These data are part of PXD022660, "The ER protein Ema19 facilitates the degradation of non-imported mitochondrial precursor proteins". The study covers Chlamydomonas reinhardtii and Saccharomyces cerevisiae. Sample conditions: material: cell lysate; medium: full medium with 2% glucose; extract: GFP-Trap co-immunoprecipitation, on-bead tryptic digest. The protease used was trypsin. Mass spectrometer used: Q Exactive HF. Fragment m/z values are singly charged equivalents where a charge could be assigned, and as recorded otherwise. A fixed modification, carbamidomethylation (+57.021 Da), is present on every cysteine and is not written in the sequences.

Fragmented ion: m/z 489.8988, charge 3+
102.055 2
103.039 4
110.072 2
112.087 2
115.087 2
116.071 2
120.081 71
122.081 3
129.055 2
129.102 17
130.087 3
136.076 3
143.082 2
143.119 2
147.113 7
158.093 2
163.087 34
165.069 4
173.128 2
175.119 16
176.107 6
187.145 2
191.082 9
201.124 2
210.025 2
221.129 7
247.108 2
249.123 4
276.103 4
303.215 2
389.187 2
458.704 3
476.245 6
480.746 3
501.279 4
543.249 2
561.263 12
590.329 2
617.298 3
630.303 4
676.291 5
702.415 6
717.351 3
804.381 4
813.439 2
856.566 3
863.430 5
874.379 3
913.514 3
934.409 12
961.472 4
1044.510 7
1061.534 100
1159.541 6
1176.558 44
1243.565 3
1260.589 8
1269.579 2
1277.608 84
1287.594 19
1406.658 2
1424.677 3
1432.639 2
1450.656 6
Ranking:
- (carb)-FTDTRKDEQER	fair, 80%
Neutral mass: 1466.675 Da
Ions assigned: y1 (175.119), y4 (561.263), y5 (676.291), y6 (804.381), y7++ (480.746), y8 (1061.534), y9 (1176.558), y10 (1277.608), b1 (191.082), y1-NH3 (158.093), y4-H2O (543.249), y8-NH3 (1044.510), y9-NH3 (1159.541), y10-NH3 (1260.589), y10-H2O++ (630.303), a1 (163.087), internal DTRK (501.279), imm E (102.055), imm R-NH3 (112.087), imm F (120.081)